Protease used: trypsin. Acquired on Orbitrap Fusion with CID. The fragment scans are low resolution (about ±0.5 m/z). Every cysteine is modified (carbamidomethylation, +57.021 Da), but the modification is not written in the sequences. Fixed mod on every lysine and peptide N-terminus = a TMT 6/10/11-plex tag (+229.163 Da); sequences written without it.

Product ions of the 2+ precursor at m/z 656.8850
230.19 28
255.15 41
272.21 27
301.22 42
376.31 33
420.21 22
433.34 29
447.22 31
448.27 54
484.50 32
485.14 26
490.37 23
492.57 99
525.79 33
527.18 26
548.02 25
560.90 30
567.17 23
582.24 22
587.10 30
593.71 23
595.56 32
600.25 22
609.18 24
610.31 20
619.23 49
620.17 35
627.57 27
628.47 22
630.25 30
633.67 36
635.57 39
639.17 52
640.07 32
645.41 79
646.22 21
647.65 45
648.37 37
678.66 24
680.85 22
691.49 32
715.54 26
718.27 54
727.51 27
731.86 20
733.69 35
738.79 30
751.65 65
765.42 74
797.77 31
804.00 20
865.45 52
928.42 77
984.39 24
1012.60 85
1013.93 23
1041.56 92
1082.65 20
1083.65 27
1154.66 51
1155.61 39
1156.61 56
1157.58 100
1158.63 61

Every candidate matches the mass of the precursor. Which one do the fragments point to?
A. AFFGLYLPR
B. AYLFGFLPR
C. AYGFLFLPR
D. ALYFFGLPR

Answer: A
Matched b and y ion counts: 12 for A, 5 for B, 6 for C and 5 for D.

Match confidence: secure, 99%
Peak assignments: 272.21 [y2] | 718.27 [y6] | 865.45 [y7] | 433.34 [y7 2+] | 1012.60 [y8] | 301.22 [b1] | 448.27 [b2] | 765.42 [b5] | 928.42 [b6] | 1041.56 [b7] | 420.21 [a2] | 567.17 [a3] | 647.65 [precursor-H2O 2+]